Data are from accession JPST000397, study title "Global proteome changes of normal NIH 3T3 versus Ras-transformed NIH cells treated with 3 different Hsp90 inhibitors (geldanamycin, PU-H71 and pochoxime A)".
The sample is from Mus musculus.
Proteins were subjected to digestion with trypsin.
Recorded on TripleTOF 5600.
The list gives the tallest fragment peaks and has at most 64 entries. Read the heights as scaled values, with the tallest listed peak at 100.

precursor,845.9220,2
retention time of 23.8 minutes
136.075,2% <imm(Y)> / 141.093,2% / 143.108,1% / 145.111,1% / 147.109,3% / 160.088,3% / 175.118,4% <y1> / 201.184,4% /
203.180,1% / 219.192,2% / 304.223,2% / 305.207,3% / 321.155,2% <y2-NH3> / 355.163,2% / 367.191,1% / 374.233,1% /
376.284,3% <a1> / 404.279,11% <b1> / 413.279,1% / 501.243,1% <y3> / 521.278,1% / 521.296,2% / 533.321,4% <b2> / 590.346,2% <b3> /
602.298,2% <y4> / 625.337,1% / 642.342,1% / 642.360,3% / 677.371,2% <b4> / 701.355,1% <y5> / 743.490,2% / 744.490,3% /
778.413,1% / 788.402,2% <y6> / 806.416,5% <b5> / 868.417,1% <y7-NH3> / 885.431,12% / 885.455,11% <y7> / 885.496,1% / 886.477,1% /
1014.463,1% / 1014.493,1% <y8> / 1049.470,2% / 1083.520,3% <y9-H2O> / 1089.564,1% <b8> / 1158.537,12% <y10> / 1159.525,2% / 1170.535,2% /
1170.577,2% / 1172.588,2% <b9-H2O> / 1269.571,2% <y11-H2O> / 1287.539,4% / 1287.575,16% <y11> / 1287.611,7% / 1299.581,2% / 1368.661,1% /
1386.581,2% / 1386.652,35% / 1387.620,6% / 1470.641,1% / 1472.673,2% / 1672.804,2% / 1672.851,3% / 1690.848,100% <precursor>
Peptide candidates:
1) [iTRAQ8plex]-VEGSEPSVTYYR | 90%
Modifications: an iTRAQ 8-plex tag on the N-terminus
Chemical formula: C68[13C]7H115N18[15N]O25
Mass error: -13.1 ppm
Cleavages seen: 10 of 11
From protein: Cytochrome b5 type B (Cyb5b, Q9CQX2)
Residues: 13-24
Species: Mus musculus
Observed mass: 1689.829 Da
Order taken from the database: none